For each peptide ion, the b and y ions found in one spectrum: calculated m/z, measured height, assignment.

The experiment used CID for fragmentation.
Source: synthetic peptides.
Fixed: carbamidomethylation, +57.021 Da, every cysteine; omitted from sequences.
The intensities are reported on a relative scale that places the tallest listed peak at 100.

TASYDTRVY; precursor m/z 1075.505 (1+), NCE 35
(538.214, 100%) (b5)
(795.363, 30%) (b7)
(894.432, 16%) (b8)
(437.251, 3%) (y3)
(903.421, 3%) (y7)
(653.325, 2%) (y5)
(816.389, 2%) (y6)
(974.458, 1%) (y8)

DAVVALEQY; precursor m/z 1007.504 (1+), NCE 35
(698.372, 100%) (b7)
(826.430, 67%) (b8)
(569.329, 53%) (b6)
(456.245, 18%) (b5)
(722.372, 18%) (y6)
(623.304, 15%) (y5)
(552.266, 8%) (y4)
(385.208, 6%) (b4)
(821.440, 4%) (y7)
(310.140, 2%) (y2)
(439.182, 2%) (y3)
(286.140, 1%) (b3)

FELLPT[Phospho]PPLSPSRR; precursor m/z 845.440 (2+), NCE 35
(1187.593, 100%) (y10)
(594.300, 70%) (y10^2)
(545.774, 61%) (y9^2)
(390.202, 44%) (b3)
(515.305, 40%) (y4)
(650.842, 33%) (y11^2)
(503.286, 28%) (b4)
(277.118, 27%) (b2)
(707.384, 23%) (y12^2)
(1515.761, 16%) (b13)
(781.353, 14%) (b6)
(1090.541, 13%) (y9)
(758.384, 11%) (b13^2)
(812.474, 11%) (y7)
(602.337, 10%) (y5)
(771.906, 9%) (y13^2)
(909.526, 8%) (y8)
(1175.575, 8%) (b10)
(455.267, 7%) (y8^2)
(715.421, 7%) (y6)
(600.339, 6%) (b5)
(1300.677, 4%) (y11)
(1542.804, 4%) (y13)
(331.220, 2%) (y2)
(406.741, 2%) (y7^2)
(418.252, 2%) (y3)
(878.406, 2%) (b7)
(975.459, 2%) (b8)
(1272.628, 1%) (b11)
(1359.660, 1%) (b12)

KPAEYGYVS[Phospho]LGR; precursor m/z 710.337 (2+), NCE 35
(597.763, 100%) (y10^2)
(1194.519, 87%) (y10)
(646.320, 73%) (b6)
(908.451, 35%) (b8)
(226.155, 33%) (b2)
(426.235, 31%) (b4)
(589.298, 30%) (b5)
(345.224, 28%) (y3)
(831.376, 23%) (y7)
(994.439, 23%) (y8)
(1291.572, 22%) (y11)
(512.223, 19%) (y4)
(809.383, 19%) (b7)
(1123.482, 15%) (y9)
(594.770, 13%) (b10^2)
(232.140, 11%) (y2)
(497.723, 9%) (y8^2)
(611.291, 8%) (y5)
(774.355, 8%) (y6)
(1075.450, 7%) (b9)
(405.195, 6%) (b7^2)
(1188.534, 6%) (b10)
(1245.555, 6%) (b11)
(387.681, 4%) (y6^2)
(454.729, 4%) (b8^2)
(297.192, 3%) (b3)
(538.228, 2%) (b9^2)
(323.663, 1%) (b6^2)